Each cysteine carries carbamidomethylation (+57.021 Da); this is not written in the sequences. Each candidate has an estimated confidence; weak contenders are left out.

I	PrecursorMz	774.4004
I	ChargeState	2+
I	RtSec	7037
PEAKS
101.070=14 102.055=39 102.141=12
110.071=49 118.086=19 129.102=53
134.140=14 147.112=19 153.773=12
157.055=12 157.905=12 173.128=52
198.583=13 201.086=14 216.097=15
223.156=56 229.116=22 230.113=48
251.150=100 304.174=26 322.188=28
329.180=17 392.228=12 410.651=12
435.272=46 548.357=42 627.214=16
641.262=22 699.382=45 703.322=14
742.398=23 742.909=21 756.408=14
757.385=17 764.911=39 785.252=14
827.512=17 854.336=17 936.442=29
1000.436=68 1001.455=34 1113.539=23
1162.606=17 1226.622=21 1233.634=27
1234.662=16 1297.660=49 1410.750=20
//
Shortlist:
1. HLALLPYVTDM(ox)MK, weak, 60%
2. HLALLPYVTDMM(ox)K, very weak, 35%
Precursor neutral mass: 1546.786 Da
Fragment assignments for the leading candidate:
251.15,b2
1000.44,y8
223.16,a2
129.10,y1-18
110.07,immonium H
1297.66,y11
435.27,b4
548.36,b5
322.19,b3
304.17,b3-18
1113.54,y9
641.26,y5
1226.62,y10
1410.75,y12
147.11,y1

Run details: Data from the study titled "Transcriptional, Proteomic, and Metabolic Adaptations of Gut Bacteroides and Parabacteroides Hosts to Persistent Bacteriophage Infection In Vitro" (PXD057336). Proteins were proteolysed with trypsin. Peptides were fragmented with HCD and the spectra were recorded on Orbitrap Exploris 480.